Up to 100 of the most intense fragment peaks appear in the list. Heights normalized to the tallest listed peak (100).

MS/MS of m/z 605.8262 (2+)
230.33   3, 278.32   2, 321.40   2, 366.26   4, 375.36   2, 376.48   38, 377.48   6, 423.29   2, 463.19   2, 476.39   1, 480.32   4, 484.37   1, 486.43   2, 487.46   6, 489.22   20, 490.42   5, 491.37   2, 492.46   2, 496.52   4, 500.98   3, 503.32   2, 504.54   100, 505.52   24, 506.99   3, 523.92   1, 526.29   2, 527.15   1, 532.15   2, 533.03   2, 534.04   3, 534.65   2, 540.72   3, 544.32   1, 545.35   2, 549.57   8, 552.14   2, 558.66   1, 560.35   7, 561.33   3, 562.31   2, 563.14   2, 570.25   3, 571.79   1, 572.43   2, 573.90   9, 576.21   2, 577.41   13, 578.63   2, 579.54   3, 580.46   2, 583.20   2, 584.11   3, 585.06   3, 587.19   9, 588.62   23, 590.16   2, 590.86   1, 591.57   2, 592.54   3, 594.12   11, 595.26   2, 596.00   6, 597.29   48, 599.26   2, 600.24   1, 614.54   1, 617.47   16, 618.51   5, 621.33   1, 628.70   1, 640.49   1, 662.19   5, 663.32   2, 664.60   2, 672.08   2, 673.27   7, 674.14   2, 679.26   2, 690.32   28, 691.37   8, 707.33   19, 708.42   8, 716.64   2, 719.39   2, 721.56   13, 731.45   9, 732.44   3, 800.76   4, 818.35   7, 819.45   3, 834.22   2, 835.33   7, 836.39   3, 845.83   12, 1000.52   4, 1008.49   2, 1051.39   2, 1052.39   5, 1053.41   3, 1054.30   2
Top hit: MAYNNIQK(+229.16)
Estimated probability: 99%
Next best: n/a
Chemical formula: C50[13C]4H88N13[15N]O15S
Calculated monoisotopic mass: 1209.6379 Da
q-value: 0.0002
From protein: Torsin-1A-interacting protein 1 (Tor1aip1, Q921T2)
Position in protein: 314-321
Protein's organism: Mus musculus
Ion assignments:
mz,ion
376.48,y1
377.48,y1 iso1
463.19,b4-NH3
480.32,b4
486.43,y2-H2O
504.54,y2
505.52,y2 iso1
576.21,b5-H2O
577.41,b5-NH3
594.12,b5
595.26,b5 iso1
617.47,y3
618.51,y3 iso1
690.32,b6-NH3
691.37,b6-NH3 iso1
707.33,b6
708.42,b6 iso1
731.45,y4
732.44,y4 iso1
818.35,b7-NH3
819.45,b7-NH3 iso1
835.33,b7
836.39,b7 iso1
845.83,y5
1008.49,y6

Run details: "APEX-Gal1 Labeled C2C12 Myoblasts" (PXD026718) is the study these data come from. The sample was sourced from Mus musculus. Recorded for this sample: strain: C2C12; material: myoblast cells; treatment: APEX-galectin-1 proximity labeling; extract: streptavidin enrichment of biotinylated proteins. Digested with trypsin. How were the spectra acquired? On Orbitrap Fusion, using CID. Fragment m/z values are accurate only to about 0.5.